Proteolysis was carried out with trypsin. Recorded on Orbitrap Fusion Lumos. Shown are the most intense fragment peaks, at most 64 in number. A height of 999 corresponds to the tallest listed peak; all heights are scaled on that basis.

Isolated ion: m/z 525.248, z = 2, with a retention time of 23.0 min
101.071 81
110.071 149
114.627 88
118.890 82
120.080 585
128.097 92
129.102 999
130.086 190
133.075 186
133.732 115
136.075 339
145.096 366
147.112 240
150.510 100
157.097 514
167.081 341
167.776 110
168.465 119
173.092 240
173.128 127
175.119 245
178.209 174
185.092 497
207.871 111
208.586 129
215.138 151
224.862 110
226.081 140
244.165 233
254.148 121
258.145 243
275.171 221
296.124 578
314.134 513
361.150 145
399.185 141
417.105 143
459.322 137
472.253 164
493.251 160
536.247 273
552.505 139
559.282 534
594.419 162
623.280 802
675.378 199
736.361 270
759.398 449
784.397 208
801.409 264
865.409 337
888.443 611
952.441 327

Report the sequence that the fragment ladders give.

Neutral precursor mass: 1048.481 Da, from m/z 525.248 at charge 2+.

In the y series, reading runs from the C-terminus and begins at water plus a proton (19.018):
y1 147.112: +128.094 = K
y2 275.171: +128.059 = Q
y 536.247: +261.076 = perhaps C(+57.02) + T, or M(+15.99) + N (order unknown)
y 623.280: +87.033 = S
y 736.361: +113.081 = L/I
y 865.409: +129.048 = E
y 952.441: +87.032 = S
From the last y ion up to MH+: 97.05 = P

Beginning at a proton (1.007), read the b ions from the N-terminus:
b2 185.092: +184.085 = perhaps P + S (order unknown)
b3 314.134: +129.042 = E

Sequence with mass gaps: PSELS{261.076}QK. I and L are not distinguished.

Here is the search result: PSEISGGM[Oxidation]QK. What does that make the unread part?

- GGM[Oxidation]: calculated 261.078, observed 261.076
Peptide mass: 1048.486 Da (calculated).

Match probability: 99%
Peak labels: 101.07 is Imm-Q, 129.10 is y1-H2O, 130.09 is y1-NH3, 147.11 is y1, 157.10 is a2, 167.08 is b2-H2O, 185.09 is b2, 258.15 is y2-NH3, 275.17 is y2, 296.12 is b3-H2O, 314.13 is b3, 472.25 is y5-CH4SO, 493.25 is precursor-CH4SO^2, 536.25 is y5, 559.28 is y6-CH4SO, 623.28 is y6, 736.36 is y7, 801.41 is y8-CH4SO, 865.41 is y8, 888.44 is y9-CH4SO, 952.44 is y9